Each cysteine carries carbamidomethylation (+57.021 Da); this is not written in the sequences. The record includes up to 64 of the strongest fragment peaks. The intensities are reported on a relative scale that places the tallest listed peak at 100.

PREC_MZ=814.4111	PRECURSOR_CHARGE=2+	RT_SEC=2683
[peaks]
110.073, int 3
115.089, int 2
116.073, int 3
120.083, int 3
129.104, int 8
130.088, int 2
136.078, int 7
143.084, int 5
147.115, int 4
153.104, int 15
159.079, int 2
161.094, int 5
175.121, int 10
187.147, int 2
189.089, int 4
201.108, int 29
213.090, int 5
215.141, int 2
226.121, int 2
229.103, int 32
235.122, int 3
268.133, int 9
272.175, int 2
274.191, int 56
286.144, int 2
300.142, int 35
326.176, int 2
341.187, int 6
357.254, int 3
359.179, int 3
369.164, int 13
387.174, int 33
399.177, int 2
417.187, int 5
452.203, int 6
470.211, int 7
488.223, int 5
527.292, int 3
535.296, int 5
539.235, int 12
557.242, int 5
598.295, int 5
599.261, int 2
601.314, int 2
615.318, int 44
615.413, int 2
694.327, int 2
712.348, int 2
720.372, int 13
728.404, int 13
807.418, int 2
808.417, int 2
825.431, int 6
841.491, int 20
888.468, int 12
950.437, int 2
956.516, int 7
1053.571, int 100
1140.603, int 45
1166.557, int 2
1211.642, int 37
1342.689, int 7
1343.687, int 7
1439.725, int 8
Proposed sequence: STPMASPDLLPEDVR
Match probability: 0.99
Mods: none | Molecular formula: C69H114N18O25S | Theoretical neutral mass: 1626.7923 Da | Intensity explained: 80% | Cleavages seen: 11 of 14 | Species: Homo sapiens | Observed mass: 1626.808 Da
Interpreted peaks: int. AS = 159.079, a(2) = 161.094, y(1) = 175.121, b(2) = 189.089, int. PM-CO = 201.108, int. PD = 213.090, int. PM = 229.103, b(3)-H2O = 268.133, y(2) = 274.191, b(3) = 286.144, int. PMA = 300.142, int. PDL = 326.176, int. PMAS = 387.174, b(4)-H2O = 399.177, b(4) = 417.187, b(5)-H2O = 470.211, b(5) = 488.223, y(9) 2+ = 527.292, b(6)-H2O = 557.242, y(5)-NH3 = 598.295, int. PMASPD = 599.261, y(5) = 615.318, y(13) 2+ = 720.372, y(6) = 728.404, y(7) = 841.491, y(8) = 956.516, y(9) = 1053.571, y(10) = 1140.603, y(11) = 1211.642, y(12) = 1342.689, y(12) M+1 = 1343.687, y(13) = 1439.725

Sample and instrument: Origin (species): Homo sapiens. For these spectra the fragmentation method was HCD.